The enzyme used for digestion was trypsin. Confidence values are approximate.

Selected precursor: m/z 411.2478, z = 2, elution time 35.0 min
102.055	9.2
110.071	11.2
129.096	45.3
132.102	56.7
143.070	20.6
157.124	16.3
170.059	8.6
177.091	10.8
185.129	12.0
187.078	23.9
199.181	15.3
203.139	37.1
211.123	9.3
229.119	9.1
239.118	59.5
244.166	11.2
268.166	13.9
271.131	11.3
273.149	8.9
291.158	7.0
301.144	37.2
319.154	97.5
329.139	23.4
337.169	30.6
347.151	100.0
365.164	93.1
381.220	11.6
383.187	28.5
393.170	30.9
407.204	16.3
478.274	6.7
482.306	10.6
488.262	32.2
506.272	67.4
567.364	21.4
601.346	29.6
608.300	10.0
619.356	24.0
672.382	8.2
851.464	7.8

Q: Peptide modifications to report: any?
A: No, nothing to report.

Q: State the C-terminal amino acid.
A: Leucine or isoleucine, L/I.

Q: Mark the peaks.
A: y1 +L (132.102); y2 +A (203.139); b4 (407.204); b5 +V (506.272); b6 +I (619.356); y2-18 (185.129); b5-18 (488.262); b6-18 (601.346); b7-18 (672.382); a5 (478.274); PAV internal (268.166); H immonium (110.071)

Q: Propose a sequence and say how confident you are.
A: HTPAVIAL (almost certain)

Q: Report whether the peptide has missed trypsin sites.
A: No missed cleavages.

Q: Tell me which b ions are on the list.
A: b4, b5 and b6.

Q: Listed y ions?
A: y1 and y2.